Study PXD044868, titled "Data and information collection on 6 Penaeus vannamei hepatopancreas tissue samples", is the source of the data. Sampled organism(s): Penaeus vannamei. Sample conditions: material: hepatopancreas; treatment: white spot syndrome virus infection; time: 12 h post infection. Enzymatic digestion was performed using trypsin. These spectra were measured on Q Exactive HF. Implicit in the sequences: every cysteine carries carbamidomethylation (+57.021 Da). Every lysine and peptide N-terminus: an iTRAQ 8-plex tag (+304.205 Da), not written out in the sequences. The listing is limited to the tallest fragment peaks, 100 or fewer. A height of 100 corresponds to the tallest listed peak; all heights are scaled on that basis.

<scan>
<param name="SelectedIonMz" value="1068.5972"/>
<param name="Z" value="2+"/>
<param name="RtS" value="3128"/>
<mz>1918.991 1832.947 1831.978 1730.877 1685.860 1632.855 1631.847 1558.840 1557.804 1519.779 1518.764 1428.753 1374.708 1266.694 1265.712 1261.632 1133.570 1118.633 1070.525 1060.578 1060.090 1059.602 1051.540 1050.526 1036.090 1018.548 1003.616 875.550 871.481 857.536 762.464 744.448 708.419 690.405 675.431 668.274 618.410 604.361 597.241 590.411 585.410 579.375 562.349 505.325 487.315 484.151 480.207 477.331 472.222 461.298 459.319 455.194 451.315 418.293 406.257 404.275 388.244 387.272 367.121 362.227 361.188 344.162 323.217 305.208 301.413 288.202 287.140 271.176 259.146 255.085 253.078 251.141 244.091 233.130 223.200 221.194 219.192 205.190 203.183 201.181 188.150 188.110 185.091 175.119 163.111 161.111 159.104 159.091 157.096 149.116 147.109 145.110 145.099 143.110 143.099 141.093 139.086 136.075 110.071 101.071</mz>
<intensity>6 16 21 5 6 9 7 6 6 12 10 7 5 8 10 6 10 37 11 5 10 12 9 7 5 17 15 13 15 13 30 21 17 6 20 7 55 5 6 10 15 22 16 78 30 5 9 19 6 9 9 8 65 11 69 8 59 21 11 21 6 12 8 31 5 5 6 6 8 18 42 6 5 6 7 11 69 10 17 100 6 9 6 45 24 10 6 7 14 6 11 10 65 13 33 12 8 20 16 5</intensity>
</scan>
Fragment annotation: y1 +K 451.315; y2 +Q 579.375; y3 +E 708.419; y4 +Y 871.481; y5 +F 1018.548; y6 +D 1133.570; y7 +Q 1261.632; y8 +I 1374.708; y10 +GS 1518.764; y11 +L 1631.847; b1 +T 406.257; b2 +V 505.325; b3 +L 618.410; b4 +G 675.431; b5 +S 762.464; b6 +I 875.550; b7 +Q 1003.616; b8 +D 1118.633; b9 +F 1265.712; b10 +Y 1428.753; b11 +E 1557.804; b12 +Q 1685.860; y2-17 562.349; y3-18 690.405; b2-18 487.315; b5-18 744.448; b6-18 857.536; a2 477.331; a3 590.411; p-17^2+ 1060.090; int QD 244.091; immonium Q 101.071; immonium Y 136.075; y10 13C 1519.779; y11 13C 1632.855
Likeliest peptide: TVLGSIQDFYEQK (prob. 99%)
Calculated monoisotopic mass: 2135.1724 Da
Mass error: +3.5 ppm
Matched intensity: 41%
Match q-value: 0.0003
Protein match: Putative sodium-and chloride-dependent transporter XTRP3 isoform X2 (C7M84_001203, A0A423TUH2)
Protein positions: 386-398
Protein's organism: Penaeus vannamei
Precursor neutral mass: 2135.180 Da